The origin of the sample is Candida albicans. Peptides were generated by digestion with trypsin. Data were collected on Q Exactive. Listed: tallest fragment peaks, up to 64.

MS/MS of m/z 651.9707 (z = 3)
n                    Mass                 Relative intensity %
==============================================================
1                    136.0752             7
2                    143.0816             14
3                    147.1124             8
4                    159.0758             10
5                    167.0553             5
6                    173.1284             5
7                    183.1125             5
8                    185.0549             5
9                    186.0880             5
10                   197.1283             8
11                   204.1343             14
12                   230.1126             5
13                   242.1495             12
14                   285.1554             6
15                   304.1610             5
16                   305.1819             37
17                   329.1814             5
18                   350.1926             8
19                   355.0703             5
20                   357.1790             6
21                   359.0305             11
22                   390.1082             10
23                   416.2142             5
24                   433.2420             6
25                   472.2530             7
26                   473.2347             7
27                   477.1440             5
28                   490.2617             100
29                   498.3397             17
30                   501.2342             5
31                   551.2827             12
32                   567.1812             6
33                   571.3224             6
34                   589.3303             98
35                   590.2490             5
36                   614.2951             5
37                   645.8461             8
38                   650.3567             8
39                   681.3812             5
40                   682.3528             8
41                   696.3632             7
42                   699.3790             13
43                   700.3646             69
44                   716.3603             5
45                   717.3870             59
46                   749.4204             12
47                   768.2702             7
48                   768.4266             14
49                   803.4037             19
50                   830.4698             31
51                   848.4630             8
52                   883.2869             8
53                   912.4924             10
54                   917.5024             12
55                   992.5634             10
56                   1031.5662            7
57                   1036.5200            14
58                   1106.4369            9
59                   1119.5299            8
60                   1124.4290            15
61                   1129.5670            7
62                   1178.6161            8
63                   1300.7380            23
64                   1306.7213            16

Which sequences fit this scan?
AAVDSGFC(+57.02)DNSLQVGQTGK
Confidence: near certain, 99%

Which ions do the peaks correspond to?
143.0816	b2
147.1124	y1
159.0758	internal-TG
186.0880	internal-GQ
204.1343	y2
230.1126	internal-QT
242.1495	b3
285.1554	internal-QVG
305.1819	y3
329.1814	a4
350.1926	y7-H2O²⁺
357.1790	b4
390.1082	internal-C(+57.02)DN
416.2142	y4-NH3
433.2420	y4
472.2530	y5-H2O
473.2347	y5-NH3
490.2617	y5
501.2342	b6
571.3224	y6-H2O
589.3303	y6
699.3790	y7-H2O
700.3646	y7-NH3
717.3870	y7
830.4698	y8
917.5024	y9
1106.4369	b11-H2O
1124.4290	b11

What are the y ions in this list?
y1, y2, y3, y4, y5, y6, y7, y8 and y9.

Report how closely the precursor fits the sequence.
Calculated m/z 651.9705 implies an error of +0.2 ppm.